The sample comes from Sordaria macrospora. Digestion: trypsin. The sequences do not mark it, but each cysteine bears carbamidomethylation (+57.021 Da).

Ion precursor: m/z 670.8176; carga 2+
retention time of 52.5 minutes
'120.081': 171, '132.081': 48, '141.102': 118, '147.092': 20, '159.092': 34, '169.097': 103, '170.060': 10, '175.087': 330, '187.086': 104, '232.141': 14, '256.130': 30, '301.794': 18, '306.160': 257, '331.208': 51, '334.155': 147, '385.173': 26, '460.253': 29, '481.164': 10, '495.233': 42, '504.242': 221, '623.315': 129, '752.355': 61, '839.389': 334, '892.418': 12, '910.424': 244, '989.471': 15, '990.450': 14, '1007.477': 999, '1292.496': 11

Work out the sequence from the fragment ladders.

The 2+ precursor at m/z 670.8176 corresponds to a neutral mass of 1339.621 Da.

Stepping through the y ions from the C-terminus, beginning from water plus a proton (19.018):
y2 232.141: +213.123 = tentatively G + R, or N + V, order unknown
y3 331.208: +99.067 = V
y4 460.253: +129.045 = E
y5 623.315: +163.062 = Y
y6 752.355: +129.040 = E
y7 839.389: +87.034 = S
y8 910.424: +71.035 = A
y9 1007.477: +97.053 = P
Taking the last y ion from MH+ leaves 333.15 = tentatively F + W, order unknown

That gives [gap 333.15]PASEYEV[gap 213.123]; these steps do not settle the rest.

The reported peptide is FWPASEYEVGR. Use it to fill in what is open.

333.15: FW, 333.148 by calculation
213.123: GR, 213.123 by calculation
Its calculated mass is 1339.620 Da, and the precursor gives 1339.621.

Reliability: secure
Fragment matches: 1007.48 y9, 839.39 y7, 306.16 a2, 910.42 y8, 504.24 y9(2+), 120.08 imm. F, 334.16 b2, 623.32 y5, 141.10 int PA-CO, 169.10 int PA, 752.36 y6, 331.21 y3, 495.23 y9-H2O(2+), 159.09 imm. W, 256.13 int PAS, 460.25 y4, 385.17 int PASE, 989.47 y9-H2O, 990.45 y9-NH3, 232.14 y2, 892.42 y8-H2O